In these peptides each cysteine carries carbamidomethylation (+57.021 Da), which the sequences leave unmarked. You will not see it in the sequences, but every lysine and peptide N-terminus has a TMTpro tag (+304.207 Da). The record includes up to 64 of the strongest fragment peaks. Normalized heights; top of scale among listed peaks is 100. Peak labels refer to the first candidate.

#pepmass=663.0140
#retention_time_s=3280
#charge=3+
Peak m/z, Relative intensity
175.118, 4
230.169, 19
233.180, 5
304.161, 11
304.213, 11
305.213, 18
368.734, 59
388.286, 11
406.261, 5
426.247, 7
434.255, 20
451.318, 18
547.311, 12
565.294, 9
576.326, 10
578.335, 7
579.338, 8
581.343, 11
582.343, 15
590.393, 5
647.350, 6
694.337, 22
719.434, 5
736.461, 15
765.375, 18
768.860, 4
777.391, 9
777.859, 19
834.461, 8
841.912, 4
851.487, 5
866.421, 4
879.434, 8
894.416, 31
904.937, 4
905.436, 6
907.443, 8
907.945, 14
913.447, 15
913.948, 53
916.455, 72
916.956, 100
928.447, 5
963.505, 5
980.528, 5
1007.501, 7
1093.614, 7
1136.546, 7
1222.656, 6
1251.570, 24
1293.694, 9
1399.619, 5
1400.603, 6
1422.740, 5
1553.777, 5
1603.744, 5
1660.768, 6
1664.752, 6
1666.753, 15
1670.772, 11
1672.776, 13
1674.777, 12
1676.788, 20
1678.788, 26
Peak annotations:
451.318  y1 +K
304.213  y2^2 +R
736.461  y3 +E
368.734  y3^2
851.487  y4 +D
426.247  y4^2
980.528  y5 +E
1093.614  y6 +L
547.311  y6^2
1222.656  y7 +E
1293.694  y8 +A
647.350  y8^2
1422.740  y9 +E
1553.777  y10 +M
777.391  y10^2
434.255  b1 +E
565.294  b2 +M
694.337  b3 +E
765.375  b4 +A
894.416  b5 +E
1007.501  b6 +L
1136.546  b7 +E
1251.570  b8 +D
768.860  b10^2 +ER
590.393  y2-17
719.434  y3-17
834.461  y4-17
963.505  y5-17
406.261  a1
866.421  a5
305.213  intact tag
Potential peptides:
#1 EMEAELEDERK - 99%
Calculated monoisotopic mass: 1986.0225 Da
Precursor mass error: -1.2 ppm
Matched intensity: 41%
Backbone bonds with an ion: 10 of 10
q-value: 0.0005
From protein: Myosin-9 (MYH9, P35579)
Protein positions: 1593-1603
Species: Homo sapiens
Residues the ladder does not order: none

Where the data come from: Organism(s): Homo sapiens. Digestion enzyme: trypsin. Instrument and fragmentation method: Orbitrap Exploris 480, HCD.